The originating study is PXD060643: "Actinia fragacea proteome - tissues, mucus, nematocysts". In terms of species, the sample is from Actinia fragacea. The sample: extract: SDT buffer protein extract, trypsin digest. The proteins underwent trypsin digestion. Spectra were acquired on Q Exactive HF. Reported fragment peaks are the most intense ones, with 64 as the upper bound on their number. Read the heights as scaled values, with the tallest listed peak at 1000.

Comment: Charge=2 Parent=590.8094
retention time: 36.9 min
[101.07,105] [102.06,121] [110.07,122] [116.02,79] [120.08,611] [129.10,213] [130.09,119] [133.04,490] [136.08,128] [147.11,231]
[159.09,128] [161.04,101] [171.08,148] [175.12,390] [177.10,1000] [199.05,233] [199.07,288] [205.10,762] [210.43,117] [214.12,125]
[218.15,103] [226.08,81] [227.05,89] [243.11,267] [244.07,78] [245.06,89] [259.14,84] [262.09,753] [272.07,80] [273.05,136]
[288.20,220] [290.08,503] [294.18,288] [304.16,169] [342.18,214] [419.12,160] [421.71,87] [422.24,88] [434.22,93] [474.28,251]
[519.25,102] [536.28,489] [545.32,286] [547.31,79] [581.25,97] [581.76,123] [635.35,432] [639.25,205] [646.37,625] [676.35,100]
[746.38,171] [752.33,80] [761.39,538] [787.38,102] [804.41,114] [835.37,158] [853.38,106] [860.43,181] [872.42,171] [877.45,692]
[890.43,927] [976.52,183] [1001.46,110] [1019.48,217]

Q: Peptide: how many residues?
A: 10 residues long.

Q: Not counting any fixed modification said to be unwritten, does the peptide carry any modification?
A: None.

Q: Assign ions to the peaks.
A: 147.11 = y1 +K | 294.18 = y2 +F | 422.24 = y3 +Q | 536.28 = y4 +N | 635.35 = y5 +V | 877.45 = y7 +NQ | 976.52 = y8 +V | 205.10 = b2 +GF | 304.16 = b3 +V | 129.10 = y1-H2O | 130.09 = y1-NH3 | 519.25 = y4-NH3 | 746.38 = y6-NH3 | 860.43 = y7-NH3 | 177.10 = a2 | 342.18 = int. VNQ | 101.07 = imm. Q | 120.08 = imm. F

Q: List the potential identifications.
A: GFVNQVNQFK
Estimated confidence: 99%

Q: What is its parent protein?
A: Filamin-A-like (LOC116305872, A0A6P8IWE9, Actinia tenebrosa), residues 762 to 771.

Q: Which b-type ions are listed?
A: b2 and b3.

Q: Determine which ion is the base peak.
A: Ion: a2. m/z: 177.10. Corresponds to the first 2 residues (GF), charge 1+, minus CO.